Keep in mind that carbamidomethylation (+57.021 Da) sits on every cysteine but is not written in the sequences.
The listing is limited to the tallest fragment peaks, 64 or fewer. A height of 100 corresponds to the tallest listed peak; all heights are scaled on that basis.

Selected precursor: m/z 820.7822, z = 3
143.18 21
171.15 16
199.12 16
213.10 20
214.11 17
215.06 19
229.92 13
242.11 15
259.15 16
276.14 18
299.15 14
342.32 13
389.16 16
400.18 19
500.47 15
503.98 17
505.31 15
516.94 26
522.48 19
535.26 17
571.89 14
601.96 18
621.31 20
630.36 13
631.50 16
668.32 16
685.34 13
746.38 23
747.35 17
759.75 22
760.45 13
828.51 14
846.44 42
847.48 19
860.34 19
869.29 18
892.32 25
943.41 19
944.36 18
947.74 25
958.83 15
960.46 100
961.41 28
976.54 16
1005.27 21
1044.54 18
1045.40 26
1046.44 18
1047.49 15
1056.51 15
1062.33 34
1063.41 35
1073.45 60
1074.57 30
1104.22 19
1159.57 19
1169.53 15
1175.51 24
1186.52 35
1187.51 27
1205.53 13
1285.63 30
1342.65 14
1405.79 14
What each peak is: y2 +EK (276.14), y3 +L (389.16), y5 +LQ (630.36), y7 +SE (846.44), y8 +N (960.46), y9 +L (1073.45), y10 +L (1186.52), y11 +V (1285.63), b2 +GI (171.15), b3 +Q (299.15), b4 +T (400.18), b9 (1062.33), b10 +I (1175.51), y8-NH3 (943.41), y9-NH3 (1056.51), b9-NH3 (1045.40), b12-H2O 2+ (685.34), y4 2+ or y2-NH3 (259.15), y7 M+1 (847.48), y8 M+1 (961.41), b9-NH3 M+1 (1046.44), y9 M+1 (1074.57), y10 M+1 (1187.51)
Best candidate: GIQTQYLEEIVLLNSELQLEK
Probability: 0.99
Other contenders: none
Molecular formula: C110H182N26O37
Monoisotopic mass: 2459.3159 Da
Mass error: +3.6 ppm
Share of listed intensity explained: 46%
Species: Filifactor alocis
Precursor neutral mass: 2459.325 Da
Residues whose order the peaks leave open: G1-I2, Q5-E9, S15-E16, L17-Q18, E20-K21

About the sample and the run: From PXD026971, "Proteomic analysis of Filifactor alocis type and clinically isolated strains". Species of origin: Filifactor alocis. Recorded for this sample: material: cells; medium: fastidious anaerobe agar; time: 3 days; extract: tryptic digest (PreOmics iST). Peptides were produced with trypsin as the protease. How were the spectra acquired? On Orbitrap Fusion, using HCD. Fragment masses are of low resolution, good to about 0.5 m/z.